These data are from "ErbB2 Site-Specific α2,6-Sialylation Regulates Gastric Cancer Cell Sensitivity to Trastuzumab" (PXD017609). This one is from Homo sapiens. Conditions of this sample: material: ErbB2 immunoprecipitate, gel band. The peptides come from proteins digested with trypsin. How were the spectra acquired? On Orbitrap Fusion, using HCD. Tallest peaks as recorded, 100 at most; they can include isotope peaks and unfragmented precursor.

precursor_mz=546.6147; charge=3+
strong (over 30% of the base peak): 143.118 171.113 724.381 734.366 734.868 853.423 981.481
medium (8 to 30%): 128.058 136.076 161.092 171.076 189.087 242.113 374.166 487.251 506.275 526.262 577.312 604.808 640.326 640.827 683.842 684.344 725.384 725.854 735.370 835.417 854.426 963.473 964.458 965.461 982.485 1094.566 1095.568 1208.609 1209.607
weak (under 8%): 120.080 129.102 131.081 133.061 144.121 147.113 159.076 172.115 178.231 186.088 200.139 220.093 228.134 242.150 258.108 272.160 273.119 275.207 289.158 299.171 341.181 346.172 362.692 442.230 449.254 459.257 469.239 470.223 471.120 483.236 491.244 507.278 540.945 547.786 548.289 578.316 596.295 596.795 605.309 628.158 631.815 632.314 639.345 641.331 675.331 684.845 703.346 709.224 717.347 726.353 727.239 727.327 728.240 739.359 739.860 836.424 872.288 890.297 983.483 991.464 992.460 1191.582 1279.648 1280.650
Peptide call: AVTSANIQEFAGC[Propionamide]KK, probability 90%
PTMs: propionamide on C13 | Molecular formula: C70H116N20O23S | Theoretical neutral mass: 1636.8243 Da | Precursor mass error: -1.2 ppm | Intensity explained: 87% | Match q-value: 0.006 | Protein's organism: Homo sapiens | Precursor neutral mass: 1636.822 Da
Peak annotations:
mz,ion
147.113,y1 +K
275.207,y2 +K
449.254,y3 +C[Propionamide]
506.275,y4 +G
577.312,y5 +A
289.158,y5^2
724.381,y6 +F
362.692,y6^2
853.423,y7 +E
981.481,y8 +Q
491.244,y8^2
1094.566,y9 +I
1208.609,y10 +N
604.808,y10^2
1279.648,y11 +A
640.326,y11^2
683.842,y12^2 +S
734.366,y13^2 +T
171.113,b2 +AV
272.160,b3 +T
129.102,y1-H2O
835.417,y7-H2O
963.473,y8-H2O
964.458,y8-NH3
1191.582,y10-NH3
596.295,y10-NH3^2
631.815,y11-NH3^2
675.331,y12-NH3^2
725.854,y13-NH3^2
341.181,b4-H2O
526.262,b6-H2O
639.345,b7-H2O
143.118,a2
540.945,precursor-NH3^3
131.081,internal SA-CO
159.076,internal SA
161.092,internal TS-CO
171.076,internal TS-H2O
186.088,internal AN
189.087,internal TS
200.139,internal NI-CO
228.134,internal NI
242.150,internal IQ
258.108,internal QE
273.119,internal SAN
299.171,internal ANI
374.166,internal TSAN
120.080,immonium F
144.121,a2+i
172.115,b2+i
507.278,y4+i
578.316,y5+i
596.795,y10-NH3^2+i
605.309,y10^2+i
632.314,y11-NH3^2+i
640.827,y11^2+i
641.331,y11^2+2i
684.344,y12^2+i
684.845,y12^2+2i
725.384,y6+i
726.353,y13-NH3^2+i
734.868,y13^2+i
735.370,y13^2+2i
836.424,y7-H2O+i
854.426,y7+i
965.461,y8-NH3+i
982.485,y8+i
983.483,y8+2i
1095.568,y9+i
1209.607,y10+i
1280.650,y11+i